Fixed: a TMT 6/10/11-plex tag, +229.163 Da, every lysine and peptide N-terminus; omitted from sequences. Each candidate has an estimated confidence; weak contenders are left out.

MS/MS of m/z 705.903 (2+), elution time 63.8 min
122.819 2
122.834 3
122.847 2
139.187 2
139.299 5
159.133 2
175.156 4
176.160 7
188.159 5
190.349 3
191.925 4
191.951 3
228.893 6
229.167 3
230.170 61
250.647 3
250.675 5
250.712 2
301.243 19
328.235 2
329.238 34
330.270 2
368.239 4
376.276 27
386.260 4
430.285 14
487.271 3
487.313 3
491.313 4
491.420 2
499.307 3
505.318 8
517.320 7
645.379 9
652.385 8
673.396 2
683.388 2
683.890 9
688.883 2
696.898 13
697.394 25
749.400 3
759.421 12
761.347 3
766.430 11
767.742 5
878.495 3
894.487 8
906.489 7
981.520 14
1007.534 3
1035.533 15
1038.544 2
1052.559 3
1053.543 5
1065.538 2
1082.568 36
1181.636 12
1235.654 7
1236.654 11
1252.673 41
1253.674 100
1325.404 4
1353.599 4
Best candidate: VTSQNFEK
P(correct): 99%
Calculated monoisotopic mass: 1409.7920 Da
Matched intensity: 54%
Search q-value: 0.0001
Order taken from the database: none
Fragment assignments:
230.170  intact tag
301.243  a1
329.238  b1
376.276  y1
430.285  b2
487.313  y2-H2O
499.307  b3-H2O
505.318  y2
517.320  b3
645.379  b4
652.385  y3
696.898  precursor-H2O^2
697.394  precursor-NH3^2
749.400  y4-NH3
759.421  b5
766.430  y4
878.495  a6
894.487  y5
906.489  b6
981.520  y6
1007.534  a7
1035.533  b7
1065.538  y7-NH3
1082.568  y7

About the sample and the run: The sample was prepared from Lacticaseibacillus rhamnosus. Experimental condition: strain: BS-Pro-8 (KCTC 15876BP); material: bacterial vesicles (extracellular vesicles and cell-derived vesicles, pooled); method: TMT 6-plex, nano-LC C18, Orbitrap Exploris 480; tmt channels: extracellular vesicles and cell-derived vesicles. For digestion, trypsin was used. Fragmentation | HCD.